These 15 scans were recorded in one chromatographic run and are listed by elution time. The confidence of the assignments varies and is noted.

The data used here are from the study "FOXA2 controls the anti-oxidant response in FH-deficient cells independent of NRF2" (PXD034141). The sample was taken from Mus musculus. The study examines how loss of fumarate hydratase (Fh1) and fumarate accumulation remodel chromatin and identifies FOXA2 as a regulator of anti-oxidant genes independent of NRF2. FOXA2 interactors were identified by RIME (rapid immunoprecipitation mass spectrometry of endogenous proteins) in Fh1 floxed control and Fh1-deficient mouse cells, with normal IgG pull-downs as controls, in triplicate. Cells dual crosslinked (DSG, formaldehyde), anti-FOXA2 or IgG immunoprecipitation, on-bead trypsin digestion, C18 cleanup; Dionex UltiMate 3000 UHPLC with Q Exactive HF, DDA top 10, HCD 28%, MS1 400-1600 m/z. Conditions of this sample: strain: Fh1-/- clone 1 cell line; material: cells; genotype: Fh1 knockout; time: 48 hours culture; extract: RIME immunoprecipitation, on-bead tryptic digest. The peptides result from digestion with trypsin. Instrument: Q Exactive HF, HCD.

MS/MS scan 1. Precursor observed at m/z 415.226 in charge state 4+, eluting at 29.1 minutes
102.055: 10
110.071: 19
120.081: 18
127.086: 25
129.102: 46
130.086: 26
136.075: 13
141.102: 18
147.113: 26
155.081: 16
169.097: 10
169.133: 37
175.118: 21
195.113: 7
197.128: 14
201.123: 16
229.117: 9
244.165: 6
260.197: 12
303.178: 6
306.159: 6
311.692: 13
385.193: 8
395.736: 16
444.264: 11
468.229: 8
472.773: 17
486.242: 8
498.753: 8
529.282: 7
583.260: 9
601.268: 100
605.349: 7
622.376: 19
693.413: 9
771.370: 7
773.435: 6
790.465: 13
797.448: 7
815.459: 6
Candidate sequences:
#1 RGGGGTDLGPPAPPRPR: confident
Bonds covered: 9 of 16; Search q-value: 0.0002; Protein's organism: Mus musculus; Order not fixed by the main ion series: R1-G5, P13-P16
Ions assigned:
m/z 175.118: y1
m/z 622.376: y5
m/z 311.692: y5^2
m/z 693.413: y6
m/z 790.465: y7
m/z 395.736: y7^2
m/z 444.264: y8^2
m/z 472.773: y9^2
m/z 385.193: b5
m/z 486.242: b6
m/z 601.268: b7
m/z 771.370: b9
m/z 605.349: y5-17
m/z 303.178: y5-17^2
m/z 773.435: y7-17
m/z 468.229: b6-18
m/z 583.260: b7-18
m/z 127.086: int. GP-28
m/z 141.102: int. PA-28
m/z 155.081: int. GP
m/z 169.097: int. PA
m/z 195.113: int. PP
m/z 201.123: int. DL-28
m/z 229.117: int. DL

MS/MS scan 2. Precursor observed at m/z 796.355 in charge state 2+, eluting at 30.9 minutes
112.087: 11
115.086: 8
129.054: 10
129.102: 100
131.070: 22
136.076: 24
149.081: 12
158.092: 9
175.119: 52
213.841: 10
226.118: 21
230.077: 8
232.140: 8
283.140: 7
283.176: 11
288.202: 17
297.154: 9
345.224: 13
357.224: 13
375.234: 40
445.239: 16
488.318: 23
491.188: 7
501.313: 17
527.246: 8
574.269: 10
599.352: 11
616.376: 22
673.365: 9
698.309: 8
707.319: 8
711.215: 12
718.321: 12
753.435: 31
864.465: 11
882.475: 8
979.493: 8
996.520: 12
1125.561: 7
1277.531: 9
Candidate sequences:
#1 KWDAQMEEEPSNK: possible
Ions assigned:
m/z 445.239: y4
m/z 1277.531: y11
m/z 129.102: y1-18

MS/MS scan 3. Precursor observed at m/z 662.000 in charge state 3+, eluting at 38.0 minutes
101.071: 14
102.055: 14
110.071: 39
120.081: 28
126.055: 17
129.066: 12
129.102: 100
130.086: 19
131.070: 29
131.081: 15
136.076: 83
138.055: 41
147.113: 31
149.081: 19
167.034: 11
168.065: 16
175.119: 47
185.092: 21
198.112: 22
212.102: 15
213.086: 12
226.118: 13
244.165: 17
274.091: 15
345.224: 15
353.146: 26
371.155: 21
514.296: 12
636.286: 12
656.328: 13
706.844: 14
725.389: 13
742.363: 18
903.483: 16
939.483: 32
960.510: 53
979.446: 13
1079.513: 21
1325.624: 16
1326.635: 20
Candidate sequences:
#1 QTGTLAGGGGSHGGSAELSALR: possible
Ions assigned:
m/z 175.119: y1
m/z 903.483: y9
m/z 960.510: y10
m/z 706.844: y16^2
m/z 742.363: y17^2
m/z 212.102: b2-18
m/z 213.086: b2-17
m/z 371.155: b4-17
m/z 101.071: a1
m/z 656.328: prec-17^3
m/z 102.055: immonium E
m/z 110.071: immonium H

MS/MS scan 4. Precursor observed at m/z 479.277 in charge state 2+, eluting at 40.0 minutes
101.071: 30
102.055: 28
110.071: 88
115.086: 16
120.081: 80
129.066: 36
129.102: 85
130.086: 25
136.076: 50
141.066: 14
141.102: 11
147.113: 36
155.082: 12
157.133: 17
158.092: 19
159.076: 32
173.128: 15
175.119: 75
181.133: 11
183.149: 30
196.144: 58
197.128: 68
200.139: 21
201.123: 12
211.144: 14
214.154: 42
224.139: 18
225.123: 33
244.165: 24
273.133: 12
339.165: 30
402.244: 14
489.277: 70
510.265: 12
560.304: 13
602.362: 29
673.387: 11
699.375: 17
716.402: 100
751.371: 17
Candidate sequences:
#1 QINLSNIR: confident
Bonds covered: 5 of 7; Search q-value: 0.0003; Protein's organism: Mus musculus; Order not fixed by the main ion series: Q1-I2, N6-I7
Ions assigned:
m/z 175.119: y1
m/z 402.244: y3
m/z 489.277: y4
m/z 602.362: y5
m/z 716.402: y6
m/z 158.092: y1-17
m/z 699.375: y6-17
m/z 224.139: b2-18
m/z 225.123: b2-17
m/z 339.165: b3-17
m/z 101.071: a1
m/z 214.154: a2

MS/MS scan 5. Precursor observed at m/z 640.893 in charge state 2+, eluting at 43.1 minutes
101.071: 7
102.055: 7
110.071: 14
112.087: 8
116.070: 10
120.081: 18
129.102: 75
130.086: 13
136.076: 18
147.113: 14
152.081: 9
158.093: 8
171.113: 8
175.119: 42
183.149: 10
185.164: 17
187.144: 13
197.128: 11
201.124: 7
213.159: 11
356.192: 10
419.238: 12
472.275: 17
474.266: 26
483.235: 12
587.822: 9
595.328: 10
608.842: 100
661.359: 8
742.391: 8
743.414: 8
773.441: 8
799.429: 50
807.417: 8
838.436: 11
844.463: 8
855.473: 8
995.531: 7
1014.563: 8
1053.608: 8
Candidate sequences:
#1 KVVVLHVDMLK: probable
Bonds covered: 4 of 10; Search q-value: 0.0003; Protein's organism: Mus musculus; Order not fixed by the main ion series: K1-V2, H6-L10
Ions assigned:
m/z 147.113: y1
m/z 742.391: y6
m/z 855.473: y7
m/z 1053.608: y9
m/z 129.102: y1-18
m/z 130.086: y1-17
m/z 838.436: y7-17
m/z 419.238: y7-18^2
m/z 110.071: immonium H

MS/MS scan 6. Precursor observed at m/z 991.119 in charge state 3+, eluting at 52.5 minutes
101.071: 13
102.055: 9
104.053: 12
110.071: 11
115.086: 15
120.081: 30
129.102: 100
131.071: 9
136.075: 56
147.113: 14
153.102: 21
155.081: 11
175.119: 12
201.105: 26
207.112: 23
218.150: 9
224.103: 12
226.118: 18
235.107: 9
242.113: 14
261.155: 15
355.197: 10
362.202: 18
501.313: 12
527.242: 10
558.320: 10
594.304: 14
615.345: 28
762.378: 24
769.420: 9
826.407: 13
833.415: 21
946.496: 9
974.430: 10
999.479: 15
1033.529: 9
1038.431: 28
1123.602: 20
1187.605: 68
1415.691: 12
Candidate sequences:
#1 AYEQVM(+15.99)HYPGGYGSPMPGSLAM(+15.99)GPVTNK: probable
Bonds covered: 13 of 27; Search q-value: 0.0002; Protein's organism: Mus musculus; Order not fixed by the main ion series: A1-Y2, E3-Y8, P9-S14, P15-M16, P17-G18, P24-V25
Ions assigned:
m/z 147.113: y1
m/z 261.155: y2
m/z 362.202: y3
m/z 558.320: y5
m/z 615.345: y6
m/z 762.378: y7
m/z 833.415: y8
m/z 946.496: y9
m/z 1033.529: y10
m/z 1187.605: y12
m/z 594.304: y12^2
m/z 1415.691: y14
m/z 235.107: b2
m/z 1038.431: b8
m/z 129.102: y1-18
m/z 769.420: y8-64
m/z 1123.602: y12-64
m/z 974.430: b8-64
m/z 207.112: a2
m/z 155.081: int. PG
m/z 224.103: int. GSP-18
m/z 242.113: int. GSP
m/z 355.197: int. PGSL
m/z 101.071: immonium Q
m/z 102.055: immonium E
m/z 104.053: immonium M
m/z 110.071: immonium H
m/z 136.075: immonium Y

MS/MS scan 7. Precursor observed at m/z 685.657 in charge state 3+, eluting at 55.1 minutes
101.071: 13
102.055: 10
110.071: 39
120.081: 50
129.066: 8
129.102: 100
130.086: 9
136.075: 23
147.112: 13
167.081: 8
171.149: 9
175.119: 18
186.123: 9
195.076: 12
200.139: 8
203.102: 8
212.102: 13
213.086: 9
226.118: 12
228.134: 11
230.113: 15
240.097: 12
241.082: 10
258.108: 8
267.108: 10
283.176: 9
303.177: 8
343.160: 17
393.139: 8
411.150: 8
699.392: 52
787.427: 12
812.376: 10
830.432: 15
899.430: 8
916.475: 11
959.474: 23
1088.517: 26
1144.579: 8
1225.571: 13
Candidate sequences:
#1 QETSAALEHEEMPWLQR: confident
Bonds covered: 8 of 16; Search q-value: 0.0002; Protein's organism: Mus musculus; Order not fixed by the main ion series: Q1-E2, T3-E8, P13-L15
Ions assigned:
m/z 175.119: y1
m/z 303.177: y2
m/z 699.392: y5
m/z 830.432: y6
m/z 959.474: y7
m/z 1088.517: y8
m/z 1225.571: y9
m/z 899.430: y15^2
m/z 258.108: b2
m/z 240.097: b2-18
m/z 241.082: b2-17
m/z 812.376: b8-18
m/z 101.071: a1
m/z 230.113: a2
m/z 267.108: int. EH
m/z 102.055: immonium E
m/z 110.071: immonium H
Likely co-fragmented peptide: LNDLEEALQQAK (2+, m/z 686.36): y1 147.112, b2 228.134, b3 343.160, y7 787.427, y8 916.475, y10 1144.579

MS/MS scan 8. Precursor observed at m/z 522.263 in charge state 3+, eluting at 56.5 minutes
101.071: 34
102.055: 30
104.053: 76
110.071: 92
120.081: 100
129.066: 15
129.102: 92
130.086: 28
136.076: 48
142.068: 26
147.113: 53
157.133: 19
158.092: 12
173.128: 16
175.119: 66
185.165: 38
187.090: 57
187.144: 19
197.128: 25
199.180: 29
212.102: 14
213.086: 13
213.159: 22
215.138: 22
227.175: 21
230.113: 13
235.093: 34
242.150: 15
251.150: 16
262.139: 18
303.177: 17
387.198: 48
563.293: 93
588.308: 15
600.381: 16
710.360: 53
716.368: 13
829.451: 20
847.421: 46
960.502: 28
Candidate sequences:
#1 MMQTILHFPQYR: probable
Bonds covered: 5 of 11; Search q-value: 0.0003; Protein's organism: Mus musculus; Order not fixed by the main ion series: M1-I5, P9-Y11
Ions assigned:
m/z 175.119: y1
m/z 563.293: y4
m/z 710.360: y5
m/z 847.421: y6
m/z 960.502: y7
m/z 158.092: y1-17
m/z 235.093: a2
m/z 187.144: int. TI-28
m/z 197.128: int. TI-18
m/z 199.180: int. IL-28
m/z 212.102: int. QT-18
m/z 215.138: int. TI
m/z 227.175: int. IL
m/z 230.113: int. QT
m/z 251.150: int. LH
m/z 101.071: immonium Q
m/z 104.053: immonium M
m/z 110.071: immonium H
m/z 120.081: immonium F
m/z 136.076: immonium Y

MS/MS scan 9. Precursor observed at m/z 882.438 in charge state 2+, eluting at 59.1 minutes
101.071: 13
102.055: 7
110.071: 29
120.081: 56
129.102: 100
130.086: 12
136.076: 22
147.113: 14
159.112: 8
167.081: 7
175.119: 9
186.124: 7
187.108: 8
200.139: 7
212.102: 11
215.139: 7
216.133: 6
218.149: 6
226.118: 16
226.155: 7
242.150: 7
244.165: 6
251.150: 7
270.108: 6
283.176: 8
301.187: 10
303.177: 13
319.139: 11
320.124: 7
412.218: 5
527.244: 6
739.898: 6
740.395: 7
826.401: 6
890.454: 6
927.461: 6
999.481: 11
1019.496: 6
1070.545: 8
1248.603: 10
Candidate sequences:
#1 SVTDITQEDIELASSR: probable
Bonds covered: 5 of 15; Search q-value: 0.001; Protein's organism: Mus musculus; Order not fixed by the main ion series: S1-V2, T3-I5, T6-Q7, D9-S15
Ions assigned:
m/z 175.119: y1
m/z 890.454: y8
m/z 1019.496: y9
m/z 1248.603: y11
m/z 187.108: b2
m/z 159.112: a2
m/z 101.071: immonium Q
m/z 102.055: immonium E

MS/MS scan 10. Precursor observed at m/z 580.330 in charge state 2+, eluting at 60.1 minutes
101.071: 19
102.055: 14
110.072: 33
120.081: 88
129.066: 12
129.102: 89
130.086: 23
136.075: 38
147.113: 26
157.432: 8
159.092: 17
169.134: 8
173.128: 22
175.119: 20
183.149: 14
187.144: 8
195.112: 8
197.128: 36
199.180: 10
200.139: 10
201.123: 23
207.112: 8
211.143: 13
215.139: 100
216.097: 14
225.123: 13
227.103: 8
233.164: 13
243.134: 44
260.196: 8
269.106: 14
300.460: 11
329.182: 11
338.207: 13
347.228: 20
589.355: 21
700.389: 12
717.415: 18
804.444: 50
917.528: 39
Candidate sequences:
#1 EILSQLESLK: confident
Bonds covered: 7 of 9; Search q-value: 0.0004; Protein's organism: Mus musculus; Order not fixed by the main ion series: E1-I2, L6-E7
Ions assigned:
m/z 147.113: y1
m/z 260.196: y2
m/z 347.228: y3
m/z 589.355: y5
m/z 717.415: y6
m/z 804.444: y7
m/z 917.528: y8
m/z 243.134: b2
m/z 129.102: y1-18
m/z 130.086: y1-17
m/z 700.389: y6-17
m/z 225.123: b2-18
m/z 338.207: b3-18
m/z 102.055: a1
m/z 215.139: a2
m/z 173.128: int. LS-28
m/z 201.123: int. LS
m/z 216.097: int. SQ
m/z 329.182: int. LSQ
m/z 101.071: immonium Q

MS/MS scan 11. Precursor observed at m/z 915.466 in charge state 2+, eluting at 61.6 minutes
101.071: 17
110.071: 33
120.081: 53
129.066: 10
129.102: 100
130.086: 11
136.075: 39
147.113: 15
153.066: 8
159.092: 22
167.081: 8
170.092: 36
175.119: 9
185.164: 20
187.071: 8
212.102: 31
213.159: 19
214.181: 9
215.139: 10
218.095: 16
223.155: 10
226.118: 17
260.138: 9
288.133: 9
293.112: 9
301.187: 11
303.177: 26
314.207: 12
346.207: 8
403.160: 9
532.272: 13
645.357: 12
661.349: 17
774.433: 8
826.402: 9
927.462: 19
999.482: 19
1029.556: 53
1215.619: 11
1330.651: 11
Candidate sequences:
#1 VLTWDGEPSAISQDAIK: confident
Bonds covered: 8 of 16; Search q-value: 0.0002; Protein's organism: Mus musculus; Order not fixed by the main ion series: V1-L2, G6-E7, P8-A10, S12-I16
Ions assigned:
m/z 147.113: y1
m/z 661.349: y6
m/z 774.433: y7
m/z 1029.556: y10
m/z 1215.619: y12
m/z 1330.651: y13
m/z 213.159: b2
m/z 314.207: b3
m/z 129.102: y1-18
m/z 130.086: y1-17
m/z 185.164: a2
m/z 403.160: int. TWD
m/z 101.071: immonium Q
m/z 159.092: immonium W

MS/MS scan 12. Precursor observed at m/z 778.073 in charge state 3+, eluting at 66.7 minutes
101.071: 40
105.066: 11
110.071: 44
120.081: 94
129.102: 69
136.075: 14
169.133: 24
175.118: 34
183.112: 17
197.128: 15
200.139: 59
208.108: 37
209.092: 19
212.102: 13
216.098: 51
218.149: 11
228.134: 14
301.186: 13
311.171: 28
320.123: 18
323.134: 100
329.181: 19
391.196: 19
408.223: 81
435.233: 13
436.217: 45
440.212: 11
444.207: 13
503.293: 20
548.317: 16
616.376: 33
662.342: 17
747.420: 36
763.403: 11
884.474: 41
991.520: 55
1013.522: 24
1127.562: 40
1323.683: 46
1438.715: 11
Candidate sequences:
#1 QPNIISQLDPVNEHMLNTIR: probable
Bonds covered: 9 of 19; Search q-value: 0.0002; Protein's organism: Mus musculus; Order not fixed by the main ion series: Q1-L8, P10-V11, N17-I19
Ions assigned:
m/z 175.118: y1
m/z 503.293: y4
m/z 616.376: y5
m/z 747.420: y6
m/z 884.474: y7
m/z 1013.522: y8
m/z 1127.562: y9
m/z 1323.683: y11
m/z 662.342: y11^2
m/z 1438.715: y12
m/z 208.108: b2-18
m/z 209.092: b2-17
m/z 323.134: b3-17
m/z 435.233: b4-18
m/z 436.217: b4-17
m/z 548.317: b5-18
m/z 763.403: b7-18
m/z 991.520: b9-18
m/z 101.071: a1
m/z 169.133: int. PV-28
m/z 197.128: int. PV
m/z 200.139: int. NI-28
m/z 212.102: int. PN
m/z 216.098: int. SQ
m/z 228.134: int. NI
m/z 311.171: int. PVN
m/z 329.181: int. ISQ
m/z 440.212: int. PVNE
m/z 444.207: int. SQLD
m/z 110.071: immonium H

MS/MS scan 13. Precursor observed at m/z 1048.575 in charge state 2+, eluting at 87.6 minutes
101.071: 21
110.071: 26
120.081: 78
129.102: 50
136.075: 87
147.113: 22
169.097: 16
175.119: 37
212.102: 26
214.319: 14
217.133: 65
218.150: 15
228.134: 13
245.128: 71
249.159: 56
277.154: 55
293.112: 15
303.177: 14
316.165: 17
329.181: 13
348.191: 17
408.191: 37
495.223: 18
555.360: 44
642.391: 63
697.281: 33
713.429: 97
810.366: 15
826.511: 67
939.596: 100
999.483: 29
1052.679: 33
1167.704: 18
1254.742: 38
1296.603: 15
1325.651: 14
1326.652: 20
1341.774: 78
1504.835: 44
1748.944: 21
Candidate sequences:
#1 LYAPFYSSDILIASPLGLR: confident
Bonds covered: 13 of 18; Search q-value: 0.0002; Protein's organism: Mus musculus; Order not fixed by the main ion series: L1-Y2, P4-F5, P15-L18
Ions assigned:
m/z 175.119: y1
m/z 555.360: y5
m/z 642.391: y6
m/z 713.429: y7
m/z 826.511: y8
m/z 939.596: y9
m/z 1052.679: y10
m/z 1167.704: y11
m/z 1254.742: y12
m/z 1341.774: y13
m/z 1504.835: y14
m/z 1748.944: y16
m/z 277.154: b2
m/z 348.191: b3
m/z 249.159: a2
m/z 169.097: int. AP
m/z 217.133: int. PF-28
m/z 245.128: int. PF
m/z 316.165: int. APF
m/z 408.191: int. PFY
m/z 495.223: int. PFYS
m/z 697.281: int. PFYSSD
m/z 120.081: immonium F
m/z 136.075: immonium Y

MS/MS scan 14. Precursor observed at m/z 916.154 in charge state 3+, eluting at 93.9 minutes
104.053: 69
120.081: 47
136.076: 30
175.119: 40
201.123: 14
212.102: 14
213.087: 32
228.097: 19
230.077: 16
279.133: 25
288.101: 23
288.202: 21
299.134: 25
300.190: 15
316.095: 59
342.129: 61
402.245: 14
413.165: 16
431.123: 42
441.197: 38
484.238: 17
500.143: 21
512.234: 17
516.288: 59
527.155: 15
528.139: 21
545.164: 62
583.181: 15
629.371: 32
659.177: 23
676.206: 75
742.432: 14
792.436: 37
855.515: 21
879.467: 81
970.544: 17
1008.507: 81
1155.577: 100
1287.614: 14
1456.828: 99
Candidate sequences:
#1 SGTAYSLVAPDEVPYLLDLHLFLGR: possible
Ions assigned:
m/z 175.119: y1
m/z 742.432: y6
m/z 855.515: y7
m/z 970.544: y8
m/z 1456.828: y12
m/z 228.097: b3-18
m/z 299.134: b4-18
m/z 300.190: int. SLV
m/z 342.129: int. PDE
m/z 413.165: int. APDE
m/z 441.197: int. PDEV
m/z 120.081: immonium F
m/z 136.076: immonium Y

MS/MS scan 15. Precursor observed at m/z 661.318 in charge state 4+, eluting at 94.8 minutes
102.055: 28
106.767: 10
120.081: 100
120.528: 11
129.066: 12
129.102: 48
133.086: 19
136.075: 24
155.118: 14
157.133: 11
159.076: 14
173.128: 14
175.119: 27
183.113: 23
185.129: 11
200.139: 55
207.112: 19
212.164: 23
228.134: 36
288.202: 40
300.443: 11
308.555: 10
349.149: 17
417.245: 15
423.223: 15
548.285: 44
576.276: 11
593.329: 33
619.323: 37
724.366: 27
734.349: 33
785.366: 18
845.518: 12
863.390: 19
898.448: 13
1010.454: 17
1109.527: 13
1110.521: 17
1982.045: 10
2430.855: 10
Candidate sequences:
#1 NLSFNITEDELKEVFEDAMEIR: confident
Bonds covered: 11 of 21; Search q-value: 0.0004; Protein's organism: Mus musculus; Order not fixed by the main ion series: N1-L2, S3-N5, I6-E13
Ions assigned:
m/z 175.119: y1
m/z 288.202: y2
m/z 417.245: y3
m/z 548.285: y4
m/z 619.323: y5
m/z 734.349: y6
m/z 863.390: y7
m/z 1010.454: y8
m/z 1109.527: y9
m/z 228.134: b2
m/z 576.276: b5
m/z 200.139: a2
m/z 349.149: int. SFN
m/z 102.055: immonium E
m/z 120.081: immonium F
m/z 1110.521: y9 iso1
Likely co-fragmented peptide: VPSTEAEALASSLMGLFEK (3+, m/z 660.67): y3 423.223, y5 593.329, y6 724.366, b8 785.366, b9 898.448